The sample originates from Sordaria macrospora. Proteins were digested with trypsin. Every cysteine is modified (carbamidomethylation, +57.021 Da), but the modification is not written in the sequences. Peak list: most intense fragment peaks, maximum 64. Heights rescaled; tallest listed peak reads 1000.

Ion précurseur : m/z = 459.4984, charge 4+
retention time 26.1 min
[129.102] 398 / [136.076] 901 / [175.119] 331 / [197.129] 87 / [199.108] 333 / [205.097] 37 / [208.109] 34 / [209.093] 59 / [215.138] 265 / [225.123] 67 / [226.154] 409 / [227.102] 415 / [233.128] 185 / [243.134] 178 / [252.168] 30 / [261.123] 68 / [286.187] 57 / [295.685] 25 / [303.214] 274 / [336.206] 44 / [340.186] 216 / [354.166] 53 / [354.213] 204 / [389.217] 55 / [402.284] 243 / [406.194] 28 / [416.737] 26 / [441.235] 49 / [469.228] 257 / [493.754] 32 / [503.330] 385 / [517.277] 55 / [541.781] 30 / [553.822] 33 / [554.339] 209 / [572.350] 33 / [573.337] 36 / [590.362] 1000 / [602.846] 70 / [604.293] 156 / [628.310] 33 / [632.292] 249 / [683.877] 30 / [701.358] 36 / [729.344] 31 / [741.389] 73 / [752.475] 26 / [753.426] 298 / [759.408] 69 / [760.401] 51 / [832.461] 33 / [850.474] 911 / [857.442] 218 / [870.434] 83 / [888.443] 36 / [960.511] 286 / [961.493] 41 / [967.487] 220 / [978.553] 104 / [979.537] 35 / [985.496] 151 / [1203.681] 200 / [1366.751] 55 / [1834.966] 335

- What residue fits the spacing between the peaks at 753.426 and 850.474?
  Gap 97.048: proline (P), residue mass 97.053.

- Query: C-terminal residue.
  It is arginine (R).

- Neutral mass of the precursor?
  Take the m/z, subtract 1.00728, multiply what remains by 4, and you get 1833.964 Da.

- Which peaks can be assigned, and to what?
  y1 (175.119), y2 (303.214), y3 (402.284), y4 (503.330), y4(2+) (252.168), y5 (590.362), y5(2+) (295.685), y6 (753.426), y7 (850.474), y9(2+) (553.822), y10 (1203.681), y11 (1366.751), y11(2+) (683.877), b2 (227.102), b3 (340.186), b4 (469.228), b5 (632.292), b6 (729.344), b7 (857.442), b8 (985.496), b9(2+) (541.781), y2-NH3 (286.187), y5-H2O (572.350), y5-NH3 (573.337), y7-H2O (832.461), y7-H2O(2+) (416.737), b2-H2O (209.093), b8-H2O (967.487), a2 (199.108), a4 (441.235), a5 (604.293), precursor (1834.966), EL-CO internal (215.138), EL-H2O internal (225.123), PK internal (226.154), YP-CO internal (233.128), EL internal (243.134), YP internal (261.123), PKQ internal (354.213), YPK internal (389.217), LEY internal (406.194), YPKQ internal (517.277), PKQPYS internal (701.358), Imm-Y (136.076)

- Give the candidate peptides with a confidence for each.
  1. PELEYPKQPYSTVKR (very high)

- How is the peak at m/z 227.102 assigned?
  The m/z 227.102 peak is b2, meaning the first 2 residues (PE), charge 1+.

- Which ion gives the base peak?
  The peak at m/z 590.362 is the ion y5, which here means the last 5 residues (STVKR), charge 1+.